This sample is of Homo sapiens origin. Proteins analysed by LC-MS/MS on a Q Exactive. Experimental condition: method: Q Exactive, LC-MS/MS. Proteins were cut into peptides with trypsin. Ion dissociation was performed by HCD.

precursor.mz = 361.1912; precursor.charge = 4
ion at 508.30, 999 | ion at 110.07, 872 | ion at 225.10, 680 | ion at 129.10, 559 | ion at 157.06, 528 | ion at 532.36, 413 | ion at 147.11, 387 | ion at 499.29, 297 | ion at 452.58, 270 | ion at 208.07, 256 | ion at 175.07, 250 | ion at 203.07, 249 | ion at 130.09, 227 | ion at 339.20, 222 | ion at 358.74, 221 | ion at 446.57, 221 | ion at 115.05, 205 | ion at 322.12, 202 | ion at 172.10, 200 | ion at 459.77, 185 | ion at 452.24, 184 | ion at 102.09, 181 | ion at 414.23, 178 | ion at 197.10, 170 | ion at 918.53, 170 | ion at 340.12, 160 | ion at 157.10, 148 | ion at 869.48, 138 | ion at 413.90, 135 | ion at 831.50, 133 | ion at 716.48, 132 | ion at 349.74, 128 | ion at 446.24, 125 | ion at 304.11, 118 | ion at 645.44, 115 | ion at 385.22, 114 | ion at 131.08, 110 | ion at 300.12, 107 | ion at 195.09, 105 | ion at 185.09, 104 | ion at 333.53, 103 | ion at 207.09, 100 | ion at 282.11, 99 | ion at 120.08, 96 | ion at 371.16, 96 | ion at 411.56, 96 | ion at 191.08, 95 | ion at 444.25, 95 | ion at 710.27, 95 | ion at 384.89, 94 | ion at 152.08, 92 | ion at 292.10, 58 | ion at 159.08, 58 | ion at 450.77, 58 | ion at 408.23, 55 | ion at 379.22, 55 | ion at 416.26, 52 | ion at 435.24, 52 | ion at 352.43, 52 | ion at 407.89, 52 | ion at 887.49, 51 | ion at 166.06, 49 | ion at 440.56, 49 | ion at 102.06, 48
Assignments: [(147.11, "y1 +K"), (532.36, "y4 +TRK"), (645.44, "y5 +L"), (716.48, "y6 +A"), (358.74, "y6(2+)"), (831.50, "y7 +D"), (416.26, "y7(2+)"), (918.53, "y8 +S"), (459.77, "y8(2+)"), (508.30, "y9(2+) +P"), (339.20, "y9(3+)"), (384.89, "y10(3+) +H"), (413.90, "y11(3+) +S"), (452.24, "y12(3+) +D"), (203.07, "b2 +SD"), (129.10, "y1-H2O"), (130.09, "y1-NH3"), (349.74, "y6-H2O(2+)"), (450.77, "y8-H2O(2+)"), (499.29, "y9-H2O(2+)"), (175.07, "a2"), (157.10, "int(PS-CO)"), (185.09, "int(PS)"), (197.10, "int(SH-CO)"), (207.09, "int(SH-H2O)"), (225.10, "int(SH)"), (282.11, "int(PSD-H2O)"), (300.12, "int(PSD)"), (322.12, "int(DSH-H2O)"), (340.12, "int(DSH)"), (371.16, "int(PSDA)"), (110.07, "imm. H"), (385.22, "y10(3+) M+1"), (414.23, "y11(3+) M+1")]
Peptide call: SDSHPSDALTRKK
Certainty: 99%
Modified residues: none | Elemental formula: C59H100N20O22 | Share of listed intensity explained: 69% | Protein match: Very long-chain specific acyl-CoA dehydrogenase, mitochondrial (ACADVL, P49748) | Residues: 52-64 | Measured neutral mass: 1440.736 Da | Order not shown by the fragments: T10-K12